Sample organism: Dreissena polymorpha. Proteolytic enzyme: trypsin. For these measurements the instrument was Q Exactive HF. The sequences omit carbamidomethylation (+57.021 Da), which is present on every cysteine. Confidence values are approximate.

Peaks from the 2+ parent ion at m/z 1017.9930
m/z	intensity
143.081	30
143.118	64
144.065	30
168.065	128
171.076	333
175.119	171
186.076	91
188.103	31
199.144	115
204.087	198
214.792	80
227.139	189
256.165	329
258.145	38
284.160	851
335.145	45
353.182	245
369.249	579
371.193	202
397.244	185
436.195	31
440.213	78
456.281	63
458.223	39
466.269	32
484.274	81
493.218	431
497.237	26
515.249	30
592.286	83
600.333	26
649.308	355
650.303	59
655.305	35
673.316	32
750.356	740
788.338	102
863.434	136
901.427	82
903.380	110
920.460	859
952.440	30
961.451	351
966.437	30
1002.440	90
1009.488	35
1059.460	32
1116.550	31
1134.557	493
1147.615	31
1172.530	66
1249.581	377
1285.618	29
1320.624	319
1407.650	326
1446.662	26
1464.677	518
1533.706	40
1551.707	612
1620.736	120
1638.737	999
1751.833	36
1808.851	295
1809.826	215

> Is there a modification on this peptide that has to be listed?
Affirmative: oxidation on P2.

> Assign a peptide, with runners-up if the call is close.
LP(+15.99)GISSGSADDVGITGVGTCR
Estimated confidence: 0.90

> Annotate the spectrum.
internal P(+15.99)G-CO 143.08, internal P(+15.99)G 171.08, y1 175.12, a2 199.14, b2 227.14, a3 256.17, internal GIS 258.15, b3 284.16, y2 335.15, a4 369.25, internal P(+15.99)GIS 371.19, b4 397.24, y3 436.20, a5 456.28, internal P(+15.99)GISS 458.22, b5-H2O 466.27, b5 484.27, y4 493.22, internal P(+15.99)GISSG 515.25, y5 592.29, y6 649.31, y7 750.36, y8 863.43, b10 901.43, y9 920.46, y20-H2O²⁺ 952.44, y20²⁺ 961.45, y11-H2O 1116.55, y11 1134.56, b13 1172.53, y12 1249.58, b14 1285.62, y13 1320.62, y14 1407.65, y15-H2O 1446.66, y15 1464.68, y16-H2O 1533.71, y16 1551.71, y17-H2O 1620.74, y17 1638.74, y18 1751.83, y19 1808.85

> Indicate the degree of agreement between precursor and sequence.
The expected m/z is 1017.9917, making the error +1.3 ppm.